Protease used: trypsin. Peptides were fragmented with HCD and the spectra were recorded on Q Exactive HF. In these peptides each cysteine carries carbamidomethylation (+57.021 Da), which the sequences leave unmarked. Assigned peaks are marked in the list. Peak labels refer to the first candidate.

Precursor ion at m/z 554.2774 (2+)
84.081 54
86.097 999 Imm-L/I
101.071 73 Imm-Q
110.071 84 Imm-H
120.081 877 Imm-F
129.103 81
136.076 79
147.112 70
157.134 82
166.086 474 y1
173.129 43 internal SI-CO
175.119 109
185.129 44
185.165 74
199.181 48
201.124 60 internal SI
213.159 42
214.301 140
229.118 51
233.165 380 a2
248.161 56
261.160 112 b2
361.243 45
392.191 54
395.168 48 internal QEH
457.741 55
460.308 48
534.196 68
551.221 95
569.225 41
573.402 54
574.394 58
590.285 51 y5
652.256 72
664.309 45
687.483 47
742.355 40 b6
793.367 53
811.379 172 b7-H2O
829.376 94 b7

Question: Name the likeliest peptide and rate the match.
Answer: LFQEHSSIF (secure)

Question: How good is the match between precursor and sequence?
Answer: Calculation gives m/z 554.2771, hence an error of +0.5 ppm.

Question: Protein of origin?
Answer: Guanylate kinase (Guk1, Q64520, Mus musculus), residues 24 to 32.

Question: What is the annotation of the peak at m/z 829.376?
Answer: At m/z 829.376 the ion is b7, which denotes the first 7 residues (LFQEHSS), charge 1+.